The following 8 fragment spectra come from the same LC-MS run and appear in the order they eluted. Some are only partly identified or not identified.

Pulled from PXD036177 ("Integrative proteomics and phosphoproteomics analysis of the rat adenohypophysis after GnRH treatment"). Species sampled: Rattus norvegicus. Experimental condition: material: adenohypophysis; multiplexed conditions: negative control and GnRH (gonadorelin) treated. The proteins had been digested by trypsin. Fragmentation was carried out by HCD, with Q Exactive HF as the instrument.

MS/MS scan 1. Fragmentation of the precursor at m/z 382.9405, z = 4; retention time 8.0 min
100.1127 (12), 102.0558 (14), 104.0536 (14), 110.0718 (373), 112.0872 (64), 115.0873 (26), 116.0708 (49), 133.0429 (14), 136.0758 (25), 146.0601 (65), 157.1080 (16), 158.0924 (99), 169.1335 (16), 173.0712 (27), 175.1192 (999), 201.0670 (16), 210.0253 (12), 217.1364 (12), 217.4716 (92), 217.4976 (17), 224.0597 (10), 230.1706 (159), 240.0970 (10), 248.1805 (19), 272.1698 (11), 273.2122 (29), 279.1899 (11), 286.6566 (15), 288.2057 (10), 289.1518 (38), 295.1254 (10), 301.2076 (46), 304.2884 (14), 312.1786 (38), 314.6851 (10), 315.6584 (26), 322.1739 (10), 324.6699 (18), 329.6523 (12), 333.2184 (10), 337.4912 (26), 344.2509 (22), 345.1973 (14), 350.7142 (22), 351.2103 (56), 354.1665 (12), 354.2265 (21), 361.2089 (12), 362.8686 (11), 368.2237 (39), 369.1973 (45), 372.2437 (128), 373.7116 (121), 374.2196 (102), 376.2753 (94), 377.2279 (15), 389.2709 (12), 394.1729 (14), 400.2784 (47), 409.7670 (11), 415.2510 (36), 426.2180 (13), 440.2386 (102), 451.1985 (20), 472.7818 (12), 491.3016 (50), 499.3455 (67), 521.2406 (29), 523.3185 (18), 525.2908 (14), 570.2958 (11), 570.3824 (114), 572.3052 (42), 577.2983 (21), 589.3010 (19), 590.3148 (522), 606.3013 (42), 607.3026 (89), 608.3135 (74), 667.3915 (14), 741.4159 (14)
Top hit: [TMT6plex]-MC[Carbamidomethyl]HENHDK[TMT6plex]
Certainty: 0.90
Intensity explained: 18% | Backbone bonds with an ion: 7 of 7
Fragment assignments: E immonium 102.0558 | M immonium 104.0536 | H immonium 110.0718 | C(cam) immonium 133.0429 | intact tag 230.1706 | y3++ 314.6851 | b3++ 329.6523 | a1+ 333.2184 | b1+ 361.2089 | y1+ 376.2753 | b4++ 394.1729 | b5++ 451.1985 | y2+ 491.3016 | b2+ 521.2406
Likely interfering peptide: [TMT6plex]-VAVAHAGHR (3+, m/z 382.89): y1+ 175.1192 | y2+ 312.1786 | y3+ 369.1973 | b2+ 400.2784 | y4+ 440.2386 | b3+ 499.3455 | b4+ 570.3824 | y5+ 577.2983

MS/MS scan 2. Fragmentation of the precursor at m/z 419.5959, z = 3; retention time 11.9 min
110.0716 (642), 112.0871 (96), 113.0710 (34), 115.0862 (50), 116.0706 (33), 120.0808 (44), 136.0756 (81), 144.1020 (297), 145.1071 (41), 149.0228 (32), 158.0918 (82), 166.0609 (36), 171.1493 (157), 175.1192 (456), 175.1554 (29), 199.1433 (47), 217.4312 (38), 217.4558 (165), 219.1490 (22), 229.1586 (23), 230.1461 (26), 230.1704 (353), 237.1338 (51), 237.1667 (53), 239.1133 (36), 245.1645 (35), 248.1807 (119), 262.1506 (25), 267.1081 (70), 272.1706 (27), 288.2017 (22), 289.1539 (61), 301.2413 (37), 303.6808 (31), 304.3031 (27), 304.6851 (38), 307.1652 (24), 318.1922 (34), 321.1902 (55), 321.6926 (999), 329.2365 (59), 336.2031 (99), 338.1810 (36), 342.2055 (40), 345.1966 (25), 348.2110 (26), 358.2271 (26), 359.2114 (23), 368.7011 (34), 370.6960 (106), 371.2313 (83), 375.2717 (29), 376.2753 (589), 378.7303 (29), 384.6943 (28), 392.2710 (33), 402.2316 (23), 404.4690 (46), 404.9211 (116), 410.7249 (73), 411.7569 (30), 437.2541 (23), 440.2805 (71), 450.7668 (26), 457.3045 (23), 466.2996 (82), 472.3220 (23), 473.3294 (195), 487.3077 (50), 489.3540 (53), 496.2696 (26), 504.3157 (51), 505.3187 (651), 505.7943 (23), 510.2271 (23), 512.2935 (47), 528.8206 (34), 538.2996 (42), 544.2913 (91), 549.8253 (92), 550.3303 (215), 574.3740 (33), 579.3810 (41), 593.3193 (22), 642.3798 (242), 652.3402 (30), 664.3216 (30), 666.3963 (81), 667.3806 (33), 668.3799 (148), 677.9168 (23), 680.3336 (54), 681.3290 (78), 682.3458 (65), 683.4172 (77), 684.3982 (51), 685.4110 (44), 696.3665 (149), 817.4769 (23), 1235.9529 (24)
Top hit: [TMT6plex]-ARPETPK[TMT6plex]
Certainty: 0.80
Other contenders: other (0.20)
Fragment assignments: R-NH3 immonium 112.0871 | b2++ 229.1586 | intact tag 230.1704 | y2++ 237.1667 | b4++ 342.2055 | y1+ 376.2753 | b2-NH3+ 440.2805 | b2+ 457.3045 | y2+ 473.3294 | y3+ 574.3740 | b4+ 683.4172 | y4-H2O+ 685.4110

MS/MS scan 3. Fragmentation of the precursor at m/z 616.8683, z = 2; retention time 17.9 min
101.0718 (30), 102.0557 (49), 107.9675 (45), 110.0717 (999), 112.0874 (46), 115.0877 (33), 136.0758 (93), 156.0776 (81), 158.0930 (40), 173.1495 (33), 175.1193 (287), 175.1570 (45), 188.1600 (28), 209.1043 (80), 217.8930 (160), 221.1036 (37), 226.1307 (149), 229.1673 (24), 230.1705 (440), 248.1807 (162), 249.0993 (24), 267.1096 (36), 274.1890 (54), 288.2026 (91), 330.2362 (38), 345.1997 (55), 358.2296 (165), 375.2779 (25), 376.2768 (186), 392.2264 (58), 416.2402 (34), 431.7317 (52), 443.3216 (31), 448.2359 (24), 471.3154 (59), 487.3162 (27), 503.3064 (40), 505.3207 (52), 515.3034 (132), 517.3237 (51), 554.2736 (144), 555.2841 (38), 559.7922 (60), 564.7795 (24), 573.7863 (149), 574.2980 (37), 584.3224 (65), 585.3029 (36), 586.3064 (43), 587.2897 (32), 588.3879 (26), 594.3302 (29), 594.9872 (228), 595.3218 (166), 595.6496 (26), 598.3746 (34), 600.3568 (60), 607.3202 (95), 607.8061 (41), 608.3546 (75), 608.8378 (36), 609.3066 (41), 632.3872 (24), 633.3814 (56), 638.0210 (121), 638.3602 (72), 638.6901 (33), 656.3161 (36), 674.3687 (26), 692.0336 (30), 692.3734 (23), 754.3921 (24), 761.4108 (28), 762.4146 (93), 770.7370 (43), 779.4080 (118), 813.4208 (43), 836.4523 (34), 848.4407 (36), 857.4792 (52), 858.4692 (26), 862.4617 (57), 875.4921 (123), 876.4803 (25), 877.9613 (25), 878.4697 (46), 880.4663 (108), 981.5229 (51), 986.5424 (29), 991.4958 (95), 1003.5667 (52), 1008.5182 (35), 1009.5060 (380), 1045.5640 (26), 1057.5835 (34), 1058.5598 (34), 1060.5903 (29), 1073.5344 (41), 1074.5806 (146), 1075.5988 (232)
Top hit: [TMT6plex]-QLEGAEK[TMT6plex]
Certainty: 0.90
Intensity explained: 19% | Backbone bonds with an ion: 5 of 6
Fragment assignments: Q immonium 101.0718 | E immonium 102.0557 | intact tag 230.1705 | a1+ 330.2362 | b1+ 358.2296 | y1+ 376.2768 | a2+ 443.3216 | b2+ 471.3154 | y2-H2O+ 487.3162 | y2+ 505.3207 | b3+ 600.3568 | parent-NH3++ 608.3546 | y4+ 633.3814 | y5+ 762.4146 | y6-NH3+ 858.4692 | y6+ 875.4921

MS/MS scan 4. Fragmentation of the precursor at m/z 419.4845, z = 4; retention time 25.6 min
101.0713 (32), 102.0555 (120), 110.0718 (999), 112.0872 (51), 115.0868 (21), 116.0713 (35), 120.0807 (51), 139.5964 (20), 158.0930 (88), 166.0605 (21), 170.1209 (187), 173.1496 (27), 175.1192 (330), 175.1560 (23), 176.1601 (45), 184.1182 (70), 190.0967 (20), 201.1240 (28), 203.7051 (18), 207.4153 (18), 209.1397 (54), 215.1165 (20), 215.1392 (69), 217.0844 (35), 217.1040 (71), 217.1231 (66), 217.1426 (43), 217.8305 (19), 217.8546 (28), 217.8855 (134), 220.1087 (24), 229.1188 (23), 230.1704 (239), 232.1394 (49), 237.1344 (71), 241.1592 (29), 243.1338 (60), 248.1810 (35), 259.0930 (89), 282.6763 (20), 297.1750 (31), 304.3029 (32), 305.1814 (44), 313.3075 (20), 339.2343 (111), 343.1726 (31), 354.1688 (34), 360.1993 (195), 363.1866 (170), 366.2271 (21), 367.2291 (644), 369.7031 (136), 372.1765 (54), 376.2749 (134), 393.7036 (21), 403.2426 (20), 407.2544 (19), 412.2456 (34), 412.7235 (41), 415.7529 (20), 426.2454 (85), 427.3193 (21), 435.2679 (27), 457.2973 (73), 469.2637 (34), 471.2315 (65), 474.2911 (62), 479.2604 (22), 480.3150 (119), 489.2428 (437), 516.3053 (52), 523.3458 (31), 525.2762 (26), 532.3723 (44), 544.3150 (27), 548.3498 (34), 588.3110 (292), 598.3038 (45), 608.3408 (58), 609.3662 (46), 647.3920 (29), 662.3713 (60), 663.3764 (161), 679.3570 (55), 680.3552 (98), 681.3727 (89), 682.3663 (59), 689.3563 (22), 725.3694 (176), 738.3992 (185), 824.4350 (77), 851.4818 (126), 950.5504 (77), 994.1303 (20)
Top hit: [TMT6plex]-HLEEIVHVEQGR
Certainty: 0.99
Intensity explained: 70% | Backbone bonds with an ion: 11 of 11
Fragment assignments: Q immonium 101.0713 | E immonium 102.0555 | H immonium 110.0718 | R-NH3 immonium 112.0872 | y1-NH3+ 158.0930 | y1+ 175.1192 | b1++ 184.1182 | internal-VE-CO 201.1240 | internal-VH-CO 209.1397 | y2-NH3+ 215.1165 | internal-LE-CO 215.1392 | internal-VE 229.1188 | intact tag 230.1704 | y2+ 232.1394 | internal-VH 237.1344 | internal-LE 243.1338 | internal-EE 259.0930 | b3++ 305.1814 | a1+ 339.2343 | y3-NH3+ 343.1726 | internal-LEE-H2O 354.1688 | y3+ 360.1993 | y6++ 363.1866 | b1+ 367.2291 | b4++ 369.7031 | internal-LEE 372.1765 | y7++ 412.7235 | b5++ 426.2454 | y8++ 469.2637 | y4-H2O+ 471.2315 | internal-EIVH 479.2604 | b2+ 480.3150 | y4+ 489.2428 | y9-NH3++ 525.2762 | y5+ 588.3110 | y10++ 598.3038 | y6+ 725.3694 | b4+ 738.3992 | y7+ 824.4350 | b5+ 851.4818 | b6+ 950.5504

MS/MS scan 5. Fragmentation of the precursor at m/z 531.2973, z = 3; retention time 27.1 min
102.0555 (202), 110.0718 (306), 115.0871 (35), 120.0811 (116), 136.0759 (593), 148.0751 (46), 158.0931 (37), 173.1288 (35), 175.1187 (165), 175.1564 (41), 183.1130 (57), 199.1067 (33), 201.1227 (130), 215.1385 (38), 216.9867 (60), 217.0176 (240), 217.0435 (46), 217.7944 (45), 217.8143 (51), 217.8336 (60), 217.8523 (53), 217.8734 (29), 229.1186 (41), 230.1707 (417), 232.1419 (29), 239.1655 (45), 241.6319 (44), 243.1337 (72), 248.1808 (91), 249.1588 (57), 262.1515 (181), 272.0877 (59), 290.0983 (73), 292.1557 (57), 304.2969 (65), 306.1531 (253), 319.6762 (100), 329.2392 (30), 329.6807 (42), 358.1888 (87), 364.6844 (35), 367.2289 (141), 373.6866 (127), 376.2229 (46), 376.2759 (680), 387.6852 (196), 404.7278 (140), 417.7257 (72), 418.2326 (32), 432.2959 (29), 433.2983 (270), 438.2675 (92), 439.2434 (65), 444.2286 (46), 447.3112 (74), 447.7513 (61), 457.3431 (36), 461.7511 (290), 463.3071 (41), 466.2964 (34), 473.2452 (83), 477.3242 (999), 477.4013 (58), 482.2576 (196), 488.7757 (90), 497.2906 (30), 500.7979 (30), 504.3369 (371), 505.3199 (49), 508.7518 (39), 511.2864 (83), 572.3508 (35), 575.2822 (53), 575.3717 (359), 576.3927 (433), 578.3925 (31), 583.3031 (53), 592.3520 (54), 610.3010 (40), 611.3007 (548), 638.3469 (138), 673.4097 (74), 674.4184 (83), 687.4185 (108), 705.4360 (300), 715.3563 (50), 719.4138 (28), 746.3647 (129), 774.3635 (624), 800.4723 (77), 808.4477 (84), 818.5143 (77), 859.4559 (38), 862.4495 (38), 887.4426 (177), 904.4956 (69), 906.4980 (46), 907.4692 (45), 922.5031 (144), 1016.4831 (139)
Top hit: [TMT6plex]-HDEYLEVTK[TMT6plex]
Certainty: 0.99
Intensity explained: 56% | Backbone bonds with an ion: 8 of 8
Fragment assignments: E immonium 102.0555 | H immonium 110.0718 | Y immonium 136.0759 | internal-VT-CO 173.1288 | internal-VT-H2O 183.1130 | internal-VT 201.1227 | internal-LE-CO 215.1385 | internal-EV 229.1186 | intact tag 230.1707 | y2++ 239.1655 | b2++ 241.6319 | internal-LE 243.1337 | b3++ 306.1531 | b1+ 367.2289 | y1+ 376.2759 | b4++ 387.6852 | b5++ 444.2286 | y2+ 477.3242 | b2+ 482.2576 | b6++ 508.7518 | y3+ 576.3927 | a3+ 583.3031 | b3+ 611.3007 | y4-H2O+ 687.4185 | y4+ 705.4360 | a4+ 746.3647 | b4+ 774.3635 | y5+ 818.5143 | a5+ 859.4559 | b5+ 887.4426 | b6+ 1016.4831

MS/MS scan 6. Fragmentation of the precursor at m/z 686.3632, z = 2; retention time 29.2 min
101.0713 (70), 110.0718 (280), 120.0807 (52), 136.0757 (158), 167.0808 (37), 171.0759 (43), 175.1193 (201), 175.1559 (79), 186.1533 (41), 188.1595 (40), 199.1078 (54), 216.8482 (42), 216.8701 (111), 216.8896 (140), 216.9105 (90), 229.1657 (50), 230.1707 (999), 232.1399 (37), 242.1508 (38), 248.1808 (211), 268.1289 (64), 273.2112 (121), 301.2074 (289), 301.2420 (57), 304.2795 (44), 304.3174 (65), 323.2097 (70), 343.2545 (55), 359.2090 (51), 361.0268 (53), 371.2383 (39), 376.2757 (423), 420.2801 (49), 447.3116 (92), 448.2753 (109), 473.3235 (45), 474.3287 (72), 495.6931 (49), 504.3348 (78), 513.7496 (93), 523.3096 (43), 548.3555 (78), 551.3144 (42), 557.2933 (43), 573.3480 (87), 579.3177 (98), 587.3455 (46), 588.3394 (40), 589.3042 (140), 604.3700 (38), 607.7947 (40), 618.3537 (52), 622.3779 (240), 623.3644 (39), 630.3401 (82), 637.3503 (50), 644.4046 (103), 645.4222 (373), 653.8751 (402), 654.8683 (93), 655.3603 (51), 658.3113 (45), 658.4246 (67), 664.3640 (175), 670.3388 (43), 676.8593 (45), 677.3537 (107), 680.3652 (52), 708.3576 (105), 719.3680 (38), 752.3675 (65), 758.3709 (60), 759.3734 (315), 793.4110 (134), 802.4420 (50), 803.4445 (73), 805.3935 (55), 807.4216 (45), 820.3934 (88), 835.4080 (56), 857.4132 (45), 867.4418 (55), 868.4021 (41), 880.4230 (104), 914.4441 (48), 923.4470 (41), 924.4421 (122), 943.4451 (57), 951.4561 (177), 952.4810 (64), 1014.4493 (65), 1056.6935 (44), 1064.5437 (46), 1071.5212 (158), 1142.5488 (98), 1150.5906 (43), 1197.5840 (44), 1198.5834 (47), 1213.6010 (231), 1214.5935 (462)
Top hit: [TMT6plex]-AFMEC[Carbamidomethyl]QK[TMT6plex]
Certainty: 0.99
Intensity explained: 30% | Backbone bonds with an ion: 6 of 6
Fragment assignments: Q immonium 101.0713 | F immonium 120.0807 | intact tag 230.1707 | a1+ 273.2112 | b1+ 301.2074 | y1+ 376.2757 | a2+ 420.2801 | b2+ 448.2753 | y2+ 504.3348 | a3+ 551.3144 | b3+ 579.3177 | y3+ 664.3640 | parent-H2O++ 677.3537 | a4+ 680.3652 | b4+ 708.3576 | y4+ 793.4110 | y5+ 924.4421 | y6+ 1071.5212

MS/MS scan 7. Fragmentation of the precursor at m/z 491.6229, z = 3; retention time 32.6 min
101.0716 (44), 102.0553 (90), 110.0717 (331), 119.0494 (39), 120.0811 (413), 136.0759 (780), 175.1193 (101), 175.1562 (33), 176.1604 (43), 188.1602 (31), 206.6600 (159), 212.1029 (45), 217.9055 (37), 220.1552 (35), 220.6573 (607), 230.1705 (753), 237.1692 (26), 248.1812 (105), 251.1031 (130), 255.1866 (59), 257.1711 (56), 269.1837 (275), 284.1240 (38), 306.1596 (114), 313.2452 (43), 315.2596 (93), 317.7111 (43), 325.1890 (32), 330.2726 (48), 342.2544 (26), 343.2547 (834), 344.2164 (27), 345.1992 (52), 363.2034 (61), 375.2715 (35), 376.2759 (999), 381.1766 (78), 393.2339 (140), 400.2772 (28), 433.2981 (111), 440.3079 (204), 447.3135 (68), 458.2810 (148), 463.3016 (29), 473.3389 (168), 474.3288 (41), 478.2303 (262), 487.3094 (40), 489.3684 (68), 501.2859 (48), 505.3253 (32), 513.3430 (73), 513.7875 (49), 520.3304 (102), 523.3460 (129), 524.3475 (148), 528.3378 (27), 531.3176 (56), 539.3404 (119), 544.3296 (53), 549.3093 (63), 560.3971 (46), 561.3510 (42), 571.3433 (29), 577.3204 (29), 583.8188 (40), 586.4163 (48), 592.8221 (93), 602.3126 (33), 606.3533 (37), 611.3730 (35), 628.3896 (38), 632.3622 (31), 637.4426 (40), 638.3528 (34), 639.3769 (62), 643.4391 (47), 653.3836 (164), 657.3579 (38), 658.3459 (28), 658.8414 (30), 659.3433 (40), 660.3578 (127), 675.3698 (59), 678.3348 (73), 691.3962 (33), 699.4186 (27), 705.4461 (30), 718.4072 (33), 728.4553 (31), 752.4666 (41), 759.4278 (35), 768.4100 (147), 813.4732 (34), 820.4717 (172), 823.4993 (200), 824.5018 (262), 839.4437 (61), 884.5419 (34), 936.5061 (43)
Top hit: [TMT6plex]-LPPPADYNK[TMT6plex]
Certainty: 0.98
Intensity explained: 42% | Backbone bonds with an ion: 7 of 8
Fragment assignments: Y immonium 136.0759 | intact tag 230.1705 | internal-PAD 284.1240 | a1+ 315.2596 | b1+ 343.2547 | internal-PPPA 363.2034 | y1+ 376.2759 | internal-PPAD 381.1766 | b2+ 440.3079 | internal-PPPAD 478.2303 | y3+ 653.3836 | b5+ 705.4461 | y4+ 768.4100 | b6+ 820.4717 | y5+ 839.4437 | y6+ 936.5061

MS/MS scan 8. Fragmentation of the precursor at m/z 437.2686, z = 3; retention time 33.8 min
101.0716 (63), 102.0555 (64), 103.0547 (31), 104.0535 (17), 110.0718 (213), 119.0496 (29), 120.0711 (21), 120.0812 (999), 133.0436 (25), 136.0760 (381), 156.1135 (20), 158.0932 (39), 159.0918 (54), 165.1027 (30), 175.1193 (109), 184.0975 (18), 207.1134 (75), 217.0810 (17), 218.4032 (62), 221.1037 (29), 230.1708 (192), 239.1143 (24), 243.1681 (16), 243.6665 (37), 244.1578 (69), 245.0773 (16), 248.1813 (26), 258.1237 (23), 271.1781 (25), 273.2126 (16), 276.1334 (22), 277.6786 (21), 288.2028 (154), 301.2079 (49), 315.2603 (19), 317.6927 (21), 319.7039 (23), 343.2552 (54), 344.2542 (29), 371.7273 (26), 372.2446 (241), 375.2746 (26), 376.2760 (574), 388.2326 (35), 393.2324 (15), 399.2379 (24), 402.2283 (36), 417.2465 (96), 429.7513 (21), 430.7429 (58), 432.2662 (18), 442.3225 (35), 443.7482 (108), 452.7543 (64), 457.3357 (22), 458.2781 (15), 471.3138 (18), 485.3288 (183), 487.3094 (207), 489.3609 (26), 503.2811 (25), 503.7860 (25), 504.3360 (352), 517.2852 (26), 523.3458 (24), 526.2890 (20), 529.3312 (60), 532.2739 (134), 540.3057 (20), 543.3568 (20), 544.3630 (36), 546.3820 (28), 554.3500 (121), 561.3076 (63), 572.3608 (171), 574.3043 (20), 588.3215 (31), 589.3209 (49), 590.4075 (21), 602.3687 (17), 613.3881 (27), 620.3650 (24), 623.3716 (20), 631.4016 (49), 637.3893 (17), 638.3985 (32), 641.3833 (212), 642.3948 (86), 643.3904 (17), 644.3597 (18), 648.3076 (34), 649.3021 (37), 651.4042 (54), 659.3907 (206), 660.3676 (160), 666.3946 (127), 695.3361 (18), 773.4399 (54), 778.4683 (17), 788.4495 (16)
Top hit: [TMT6plex]-AALSSFQK[TMT6plex]
Certainty: 0.99
Intensity explained: 52% | Backbone bonds with an ion: 7 of 7
Fragment assignments: Q immonium 101.0716 | F immonium 120.0812 | intact tag 230.1708 | y2-NH3++ 244.1578 | a1+ 273.2126 | internal-FQ 276.1334 | b1+ 301.2079 | y3-NH3++ 317.6927 | b2+ 372.2446 | y1+ 376.2760 | a3+ 457.3357 | b3+ 485.3288 | y2-NH3+ 487.3094 | y2+ 504.3360 | a4+ 544.3630 | b4-H2O+ 554.3500 | b4+ 572.3608 | a5+ 631.4016 | b5-H2O+ 641.3833 | y3+ 651.4042 | b5+ 659.3907 | b6-H2O+ 788.4495